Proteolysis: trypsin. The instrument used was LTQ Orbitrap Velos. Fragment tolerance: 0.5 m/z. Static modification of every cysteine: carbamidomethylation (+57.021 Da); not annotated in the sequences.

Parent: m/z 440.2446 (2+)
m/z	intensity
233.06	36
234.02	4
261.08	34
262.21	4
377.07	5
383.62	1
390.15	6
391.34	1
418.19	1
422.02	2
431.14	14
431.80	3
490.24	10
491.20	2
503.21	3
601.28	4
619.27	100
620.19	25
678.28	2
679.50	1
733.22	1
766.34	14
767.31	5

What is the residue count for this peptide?
It contains 7 residues.

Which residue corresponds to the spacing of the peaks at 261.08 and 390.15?
The spacing comes out at 129.07. That corresponds to glutamate (E), residue mass 129.04.

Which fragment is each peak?
y3+ = 377.07, y4+ = 490.24, y5+ = 619.27, y6+ = 766.34, b2+ = 261.08, b3+ = 390.15, b4+ = 503.21, b6+ = 733.22, y5-H2O+ = 601.28, a2+ = 233.06, parent-H2O++ = 431.14, b3+ iso1 = 391.34, y4+ iso1 = 491.20, y5+ iso1 = 620.19, y6+ iso1 = 767.31

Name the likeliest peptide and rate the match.
LFELTEK, probability 0.99

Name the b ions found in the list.
b2, b3, b4 and b6.